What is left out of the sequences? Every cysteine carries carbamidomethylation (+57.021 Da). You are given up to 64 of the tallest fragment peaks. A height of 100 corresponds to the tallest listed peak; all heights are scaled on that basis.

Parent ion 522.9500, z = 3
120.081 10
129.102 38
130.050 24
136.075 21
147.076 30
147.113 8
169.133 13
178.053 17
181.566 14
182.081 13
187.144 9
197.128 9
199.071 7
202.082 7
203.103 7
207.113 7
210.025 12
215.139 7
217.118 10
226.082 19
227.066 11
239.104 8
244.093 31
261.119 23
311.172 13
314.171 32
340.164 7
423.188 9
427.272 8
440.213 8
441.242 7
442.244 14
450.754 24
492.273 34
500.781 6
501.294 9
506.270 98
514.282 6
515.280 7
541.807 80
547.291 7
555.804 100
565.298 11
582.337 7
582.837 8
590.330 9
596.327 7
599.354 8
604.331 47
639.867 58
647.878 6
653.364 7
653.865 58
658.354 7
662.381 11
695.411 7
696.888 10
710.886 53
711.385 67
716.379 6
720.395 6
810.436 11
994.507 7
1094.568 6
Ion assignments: 147.076 -> y1 +Q; 261.119 -> y2 +N; 442.244 -> b7 2+; 506.270 -> b8 2+ +Q; 555.804 -> b9 2+ +V; 604.331 -> b10 2+ +P; 653.865 -> b11 2+ +V; 710.886 -> b12 2+ +N; 130.050 -> y1-NH3; 244.093 -> y2-NH3; 440.213 -> y4-NH3; 340.164 -> b3-NH3; 994.507 -> b8-NH3; 547.291 -> b9-NH3 2+; 169.133 -> internal VP-CO; 197.128 -> internal VP; 311.172 -> internal PVN; 711.385 -> b12 2+ isotope
Top candidate: ARERLEQQVPVNQ 0.99
Precursor mass error: +0.5 ppm; Matched intensity: 49%; Bond coverage: 6 of 12; From protein: Large ribosomal subunit protein uL3 (RPL3, P39023); Position in protein: 197-209; Protein's organism: Homo sapiens; Measured neutral mass: 1565.828 Da; Termini: one end was not made by the enzyme; Residues whose order the peaks leave open: A1-Q7

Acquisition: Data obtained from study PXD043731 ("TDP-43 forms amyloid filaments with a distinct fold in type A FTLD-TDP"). Material from Homo sapiens was analysed. Enzyme: chymotrypsin. Spectra were recorded on Orbitrap Eclipse using HCD fragmentation.